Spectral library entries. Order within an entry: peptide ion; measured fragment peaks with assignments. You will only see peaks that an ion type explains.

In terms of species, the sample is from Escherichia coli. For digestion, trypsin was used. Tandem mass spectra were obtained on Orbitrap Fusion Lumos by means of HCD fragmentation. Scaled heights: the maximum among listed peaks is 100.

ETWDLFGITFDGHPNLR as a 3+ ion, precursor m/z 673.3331
159.092 [21] [W immonium]
203.103 [8] [a2]
213.088 [6] [b2-H2O]
229.119 [3] [internal DL]
231.098 [8] [b2]
302.114 [11] [internal WD]
318.182 [3] [internal LFG]
399.168 [10] [b3-H2O]
403.162 [3] [internal TWD]
415.199 [3] [internal WDL]
433.210 [5] [internal DLFG]
478.243 [8] [y8++]
499.300 [26] [y4]
514.195 [44] [b4-H2O]
528.766 [35] [y9++]
532.205 [5] [b4]
585.309 [10] [y10++]
596.636 [8] [y15+++]
596.970 [11] [y15+++ M+1]
613.819 [92] [y11++]
627.279 [24] [b5-H2O]
636.359 [5] [y5]
667.329 [6] [precursor-H2O+++]
678.348 [3] [y12-H2O++]
687.354 [100] [y12++]
693.381 [16] [y6]
743.897 [32] [y13++]
774.349 [8] [b6-H2O]
801.410 [34] [y14++]
808.408 [10] [y7]
831.369 [3] [b7-H2O]
894.449 [29] [y15++]
955.477 [11] [y8]
1056.525 [18] [y9]
1226.632 [7] [y11]
Assignment confidence: 99%

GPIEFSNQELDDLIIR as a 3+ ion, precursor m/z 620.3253
155.082 [5] [b2]
175.119 [13] [y1]
229.119 [3] [internal LD]
240.171 [4] [a3]
258.109 [4] [internal QE]
268.166 [11] [b3]
288.204 [18] [y2]
344.147 [3] [internal LDD]
369.215 [4] [a4]
379.199 [2] [b4-H2O]
397.210 [24] [b4]
401.288 [30] [y3]
429.260 [11] [y7++]
459.186 [3] [internal SNQE]
477.211 [3] [internal FSNQ]
514.373 [19] [y4]
516.284 [3] [a5]
526.268 [2] [b5-H2O]
544.278 [16] [b5]
548.805 [5] [y9-H2O++]
557.811 [3] [y9++]
613.301 [3] [b6-H2O]
614.322 [3] [precursor-H2O+++]
614.653 [5] [precursor-NH3+++]
629.400 [35] [y5]
631.310 [7] [b6]
726.417 [4] [y6-H2O]
731.883 [4] [y12++]
744.428 [100] [y6]
745.354 [6] [b7]
796.405 [3] [y13++]
839.501 [4] [y7-H2O]
855.400 [2] [b8-H2O]
856.386 [7] [b8-NH3]
857.512 [65] [y7]
873.413 [14] [b8]
968.544 [4] [y8-H2O]
984.446 [3] [b9-H2O]
985.429 [12] [b9-NH3]
986.555 [20] [y8]
1002.456 [34] [b9]
1345.594 [11] [b12]
1458.676 [3] [b13]
Assignment confidence: 98%

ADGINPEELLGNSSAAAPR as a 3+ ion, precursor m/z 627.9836
175.119 [9] [y1]
227.103 [13] [internal PE]
244.093 [16] [b3]
272.172 [30] [y2]
285.157 [10] [internal GIN]
286.662 [8] [y6++]
311.172 [27] [internal AAAP]
325.188 [12] [internal INP]
329.183 [25] [a4]
343.210 [36] [y3]
356.146 [10] [internal PEE]
357.178 [18] [b4]
414.247 [81] [y4]
469.231 [15] [internal PEEL]
471.222 [48] [b5]
472.253 [14] [y10++]
485.285 [87] [y5]
572.317 [84] [y6]
582.315 [10] [internal PEELL]
621.981 [40] [precursor-H2O+++]
659.350 [44] [y7]
697.318 [10] [b7]
697.360 [19] [y14-H2O++]
697.856 [21] [y14-NH3++]
706.365 [53] [y14++]
754.382 [16] [y15-H2O++]
755.385 [35] [y8-H2O]
763.387 [10] [y15++]
763.889 [11] [y15++ M+1]
773.393 [32] [y8]
813.388 [34] [y9-NH3]
826.361 [40] [b8]
830.414 [100] [y9]
921.434 [13] [b9-H2O]
939.445 [72] [b9]
943.499 [19] [y10]
1052.529 [27] [b10]
1109.551 [22] [b11]
1223.593 [10] [b12]
Assignment confidence: 99%

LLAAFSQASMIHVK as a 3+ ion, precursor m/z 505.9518
185.129 [1] [internal LA]
191.119 [2] [internal AF-CO]
199.181 [50] [a2]
207.114 [1] [internal FS-CO]
216.099 [2] [internal SQ]
219.114 [2] [internal AF]
227.176 [30] [b2]
235.109 [2] [internal FS]
237.135 [1] [internal HV]
246.182 [4] [y2]
256.166 [2] [internal LAA]
290.151 [3] [internal AAF]
298.214 [5] [b3]
357.704 [2] [y6++]
363.168 [1] [internal FSQ]
369.251 [2] [b4]
377.183 [2] [internal AAFS]
383.242 [7] [y3]
393.222 [1] [y7++]
403.235 [1] [internal LAAF]
448.246 [2] [y8-H2O++]
448.739 [1] [y8-NH3++]
457.252 [1] [y8++]
469.225 [1] [internal SMIH]
496.326 [5] [y4]
500.768 [6] [y9++]
516.320 [2] [b5]
565.297 [2] [y10-H2O++]
574.302 [14] [y10++]
609.821 [13] [y11++]
627.367 [5] [y5]
636.335 [4] [y12-H2O++]
645.339 [100] [y12++]
701.882 [14] [y13++]
714.400 [18] [y6]
731.412 [2] [b7]
785.437 [21] [y7]
896.469 [3] [y8-NH3]
913.495 [7] [y8]
983.503 [2] [y9-NH3]
1000.527 [15] [y9]
1147.595 [3] [y10]
Assignment confidence: 99%

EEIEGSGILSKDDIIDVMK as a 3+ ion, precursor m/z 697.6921
215.140 [6] [internal EI-CO]
231.098 [15] [a2]
241.083 [14] [b2-H2O]
243.135 [13] [internal EI]
259.093 [26] [b2]
278.154 [7] [y2]
300.157 [3] [internal IEG]
315.168 [2] [internal GSGI]
354.167 [24] [b3-H2O]
372.178 [5] [b3]
377.223 [6] [y3]
483.211 [9] [b4-H2O]
492.251 [6] [y4]
501.221 [3] [b4]
538.788 [3] [y9++]
540.232 [2] [b5-H2O]
582.305 [12] [y10++]
605.335 [11] [y5]
611.663 [17] [y17+++]
627.264 [3] [b6-H2O]
638.847 [17] [y11++]
691.689 [6] [precursor-H2O+++]
692.022 [15] [precursor-NH3+++]
695.389 [3] [y12++]
718.419 [5] [y6]
723.900 [27] [y13++]
767.417 [15] [y14++]
786.922 [5] [y15-H2O++]
795.927 [100] [y15++]
797.370 [3] [b8-H2O]
833.446 [5] [y7]
851.443 [20] [y16-H2O++]
860.448 [93] [y16++]
916.990 [45] [y17++]
948.473 [9] [y8]
1076.569 [4] [y9]
1163.601 [12] [y10]
1276.685 [8] [y11]
1355.638 [3] [b13-H2O]
Assignment confidence: 99%